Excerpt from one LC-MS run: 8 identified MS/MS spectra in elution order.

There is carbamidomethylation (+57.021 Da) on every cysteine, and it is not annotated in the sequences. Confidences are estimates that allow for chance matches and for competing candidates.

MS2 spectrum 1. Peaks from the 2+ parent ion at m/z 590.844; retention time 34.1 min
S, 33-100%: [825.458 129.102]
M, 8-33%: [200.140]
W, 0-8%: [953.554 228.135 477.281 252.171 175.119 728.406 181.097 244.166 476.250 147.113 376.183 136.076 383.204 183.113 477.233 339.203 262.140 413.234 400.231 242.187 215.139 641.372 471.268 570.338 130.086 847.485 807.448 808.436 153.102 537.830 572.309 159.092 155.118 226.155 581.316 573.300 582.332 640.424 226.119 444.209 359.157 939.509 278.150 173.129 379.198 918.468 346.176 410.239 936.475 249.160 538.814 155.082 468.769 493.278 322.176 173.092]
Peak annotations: y1 +R (175.119), y3 +PQ (400.231), y4 +A (471.268), y5 +V (570.338), y6 +A (641.372), y7 +S (728.406), y8 +P (825.458), y8++ (413.234), y9 +K (953.554), y9++ (477.281), b2 +NL (228.135), y3-NH3 (383.204), y8-H2O (807.448), y8-NH3 (808.436), y9-NH3++ (468.769), b3-NH3 (339.203), a2 (200.140), parent-NH3++ (582.332), internal PQ (226.119), internal KP (226.155), internal LK (242.187)
Sequence: NLKPSAVAPQR
Assignment confidence: confident, 99%
Other contenders: none in contention
Molecular formula: C51H89N17O15; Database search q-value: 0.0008

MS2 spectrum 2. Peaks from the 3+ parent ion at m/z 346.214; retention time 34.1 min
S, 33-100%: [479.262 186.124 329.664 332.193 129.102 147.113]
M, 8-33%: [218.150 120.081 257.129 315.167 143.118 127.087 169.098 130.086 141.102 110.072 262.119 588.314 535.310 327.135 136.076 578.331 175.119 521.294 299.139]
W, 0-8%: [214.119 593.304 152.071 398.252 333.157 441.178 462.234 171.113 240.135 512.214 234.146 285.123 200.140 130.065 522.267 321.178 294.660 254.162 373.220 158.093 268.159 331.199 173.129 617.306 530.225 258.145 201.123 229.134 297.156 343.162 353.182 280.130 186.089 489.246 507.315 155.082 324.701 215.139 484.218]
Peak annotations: y1 +K (147.113), b3 +RLQ (398.252), b4 +H (535.310), b4++ (268.159), b5++ +L (324.701), y1-H2O (129.102), y1-NH3 (130.086), y2-H2O (258.145), b2-NH3++ (127.087), a4 (507.315), H immonium (110.072)
Sequence: RLQHLLEK
Assignment confidence: fairly confident, 90%
Other contenders: none in contention
Molecular formula: C46H81N15O12; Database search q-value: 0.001

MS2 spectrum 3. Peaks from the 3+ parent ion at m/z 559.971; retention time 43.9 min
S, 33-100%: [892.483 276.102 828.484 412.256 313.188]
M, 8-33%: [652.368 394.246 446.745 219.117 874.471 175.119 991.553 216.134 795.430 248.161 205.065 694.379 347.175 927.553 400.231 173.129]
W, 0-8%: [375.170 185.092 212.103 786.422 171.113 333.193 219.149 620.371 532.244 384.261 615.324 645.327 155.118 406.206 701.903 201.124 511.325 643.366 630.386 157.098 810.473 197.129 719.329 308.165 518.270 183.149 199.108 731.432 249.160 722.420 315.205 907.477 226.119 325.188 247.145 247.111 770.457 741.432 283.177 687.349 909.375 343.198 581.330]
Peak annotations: y2 +TK (248.161), y6 (694.379), y7 +T (795.430), y8 +P (892.483), y8++ (446.745), y9 +V (991.553), y12++ +PSK (652.368), y13++ +V (701.903), b3 +AGM[+15.9949] (276.102), b4 +V (375.170), b7 +PSK (687.349), b8 +V (786.422), y6-CH4SO (630.386), y7-CH4SO (731.432), y8-CH4SO (828.484), y8-H2O (874.471), y9-CH4SO (927.553), y12-CH4SO++ (620.371), y12-H2O++ (643.366), b3-CH4SO (212.103), b8-CH4SO (722.420), a4 (347.175), internal PS-CO (157.098), internal PT-CO (171.113), internal PS (185.092), internal VP (197.129), internal PT (199.108), internal GM[+15.9949] (205.065), internal SK (216.134), internal M[+15.9949]V-CO (219.117), internal M[+15.9949]V (247.111), internal PSK (313.188), internal SKV (315.205), internal VPSK (412.256), internal PTSM[+15.9949]V (532.244), internal PTSM[+15.9949]VL (645.327)
Sequence: AGM[+15.9949]VPSKVPTSM[+15.9949]VLTK
Assignment confidence: fairly confident, 90%
Other contenders: none in contention
Molecular formula: C72H128N18O23S2; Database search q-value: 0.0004

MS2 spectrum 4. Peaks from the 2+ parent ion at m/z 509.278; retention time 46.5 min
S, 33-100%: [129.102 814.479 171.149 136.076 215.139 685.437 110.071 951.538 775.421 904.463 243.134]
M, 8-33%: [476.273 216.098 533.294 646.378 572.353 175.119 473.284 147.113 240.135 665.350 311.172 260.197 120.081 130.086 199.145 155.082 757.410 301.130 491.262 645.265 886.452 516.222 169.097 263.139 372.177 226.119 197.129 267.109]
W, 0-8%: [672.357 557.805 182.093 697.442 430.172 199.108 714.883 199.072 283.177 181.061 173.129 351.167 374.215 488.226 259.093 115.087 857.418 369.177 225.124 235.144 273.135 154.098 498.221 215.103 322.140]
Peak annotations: y1 +K (147.113), y2 +L (260.197), y4 +SE (476.273), y5 +G (533.294), y6 +L (646.378), y7 +E (775.421), y8 +E (904.463), b2 +IE (243.134), b3 +E (372.177), y1-H2O (129.102), y1-NH3 (130.086), y7-H2O (757.410), y8-H2O (886.452), b2-H2O (225.124), a2 (215.139)
Sequence: IEELGSELK
Assignment confidence: confident, 99%
Other contenders: none in contention
Molecular formula: C44H76N10O17; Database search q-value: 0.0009
Probable co-eluting peptide: VVSQYHELVVQAR (3+, m/z 509.95): y1 (175.119), b2 (199.145), y3 (374.215), y4 (473.284), y5 (572.353), y6 (685.437), y7 (814.479), y8 (951.538)

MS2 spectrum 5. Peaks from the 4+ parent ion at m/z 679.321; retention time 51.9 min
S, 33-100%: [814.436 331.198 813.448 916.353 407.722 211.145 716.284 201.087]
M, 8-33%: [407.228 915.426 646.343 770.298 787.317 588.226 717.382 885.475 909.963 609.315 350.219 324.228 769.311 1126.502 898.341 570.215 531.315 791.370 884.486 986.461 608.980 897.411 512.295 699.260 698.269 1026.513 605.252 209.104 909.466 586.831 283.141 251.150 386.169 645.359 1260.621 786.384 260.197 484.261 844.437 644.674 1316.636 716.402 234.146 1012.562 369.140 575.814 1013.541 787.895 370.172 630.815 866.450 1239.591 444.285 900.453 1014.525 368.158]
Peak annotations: y2 +SK (234.146), y3 +P (331.198), y4 +L (444.285), y5 +S (531.315), y6 +N (645.359), y7 +A (716.402), y8 +P (813.448), y8++ (407.228), y9 +A (884.486), y10 +E (1013.541), b4 (386.169), b6 +SD (588.226), b7 +Q (716.284), b8 +A (787.317), b11 +EPI (1126.502), b12 +I (1239.591), y16-NH3++ (786.384), b4-H2O (368.158), b4-NH3 (369.140), b6-H2O (570.215), b7-H2O (698.269), b7-NH3 (699.260), b8-H2O (769.311), b8-NH3 (770.298), internal AE (201.087), internal PI (211.145), internal PAN (283.141), internal PII (324.228), internal PANS (370.172), internal PIIC (484.261)
Sequence: QGAESDQAEPIICSSGAEAPANSLPSK
Assignment confidence: confident, 99%
Other contenders: none in contention
Molecular formula: C111H180N32O45S; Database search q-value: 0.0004

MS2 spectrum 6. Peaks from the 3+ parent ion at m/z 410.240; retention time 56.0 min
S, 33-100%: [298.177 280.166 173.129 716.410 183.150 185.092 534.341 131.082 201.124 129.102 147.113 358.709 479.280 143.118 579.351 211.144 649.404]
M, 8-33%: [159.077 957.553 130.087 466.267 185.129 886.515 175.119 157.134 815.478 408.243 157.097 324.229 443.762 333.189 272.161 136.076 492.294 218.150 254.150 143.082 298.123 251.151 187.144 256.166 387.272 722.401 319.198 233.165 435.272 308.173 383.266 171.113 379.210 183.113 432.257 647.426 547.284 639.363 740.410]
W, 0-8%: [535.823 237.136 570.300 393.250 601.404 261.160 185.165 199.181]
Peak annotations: y1 +K (147.113), y2 +A (218.150), y3 +T (319.198), y4 +F (466.267), y5 +L (579.351), y6 +H (716.410), y6++ (358.709), y7 +V (815.478), y7++ (408.243), y8 +A (886.515), y8++ (443.762), y9 +A (957.553), y9++ (479.280), y10++ +L (535.823), b2 +AS (159.077), b3 +L (272.161), y1-H2O (129.102), y1-NH3 (130.087), y2-NH3 (201.124), b3-H2O (254.150), a2 (131.082), internal LAA (256.166), internal AVH (308.173), internal AAVH (379.210)
Sequence: ASLAAVHLFTAK
Assignment confidence: confident, 99%
Other contenders: none in contention
Molecular formula: C57H93N15O15; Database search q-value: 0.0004

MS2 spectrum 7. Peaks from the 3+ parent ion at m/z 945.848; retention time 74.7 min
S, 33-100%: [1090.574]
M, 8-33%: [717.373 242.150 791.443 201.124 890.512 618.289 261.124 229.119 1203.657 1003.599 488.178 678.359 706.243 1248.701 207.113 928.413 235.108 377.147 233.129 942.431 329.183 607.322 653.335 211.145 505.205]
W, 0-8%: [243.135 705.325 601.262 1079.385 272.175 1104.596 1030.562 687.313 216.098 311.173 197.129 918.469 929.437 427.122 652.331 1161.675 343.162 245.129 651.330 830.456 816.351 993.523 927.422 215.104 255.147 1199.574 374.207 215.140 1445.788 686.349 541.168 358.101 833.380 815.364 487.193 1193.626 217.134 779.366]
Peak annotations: y5 (607.322), y6 +A (678.359), y7 +I (791.443), y8 +V (890.512), y9 +L (1003.599), y11 +SA (1161.675), y12 +S (1248.701), b2 +AY (235.108), a2 (207.113)
Sequence: AYEPQELKPFVTAISSALVIAAVFDR
Assignment confidence: fairly confident, 90%
Other contenders: none in contention
Molecular formula: C132H207N31O38; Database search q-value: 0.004

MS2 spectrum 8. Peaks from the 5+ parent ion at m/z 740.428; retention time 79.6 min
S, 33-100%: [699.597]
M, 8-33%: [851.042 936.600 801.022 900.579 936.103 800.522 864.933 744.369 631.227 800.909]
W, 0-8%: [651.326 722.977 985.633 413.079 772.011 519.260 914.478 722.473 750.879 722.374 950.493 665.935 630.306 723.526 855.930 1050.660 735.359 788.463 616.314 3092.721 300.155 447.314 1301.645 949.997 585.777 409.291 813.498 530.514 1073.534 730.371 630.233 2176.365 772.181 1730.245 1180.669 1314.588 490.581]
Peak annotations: y11++ (665.935), y12++ +L (722.473), y13++ +V (772.011), y14++ +G (800.522), y15++ +T (851.042), y16++ +V (900.579), y17++ +A (936.103), y18++ +V (985.633), b12 (1301.645), b12++ (651.326), b13++ +W (744.369), b14++ +L (800.909), b15++ +Q (864.933), b16++ +V (914.478), b17++ +A (949.997), b11-H2O++ (585.777), b13-H2O++ (735.359), b15-H2O++ (855.930), y12++ isotope (722.977), y14++ isotope (801.022), y17++ isotope (936.600), b17++ isotope (950.493)
Sequence: EVPCHRPSPGALWLQVAVTGVLVVTLLVVLYRR
Assignment confidence: fairly confident, 90%
Other contenders: none in contention
Molecular formula: C171H281N47O42S; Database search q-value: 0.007

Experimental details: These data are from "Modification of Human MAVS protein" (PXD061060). The sample is from Homo sapiens. Sample conditions: strain: HEK293; material: immunoprecipitated MAVS protein gel band; genotype: MAVS overexpression (plasmid transfection); time: 24 h after transfection; extract: MAVS immunoprecipitation, in-gel trypsin digest. The digest was prepared with trypsin. Setup: Orbitrap Exploris 480, HCD.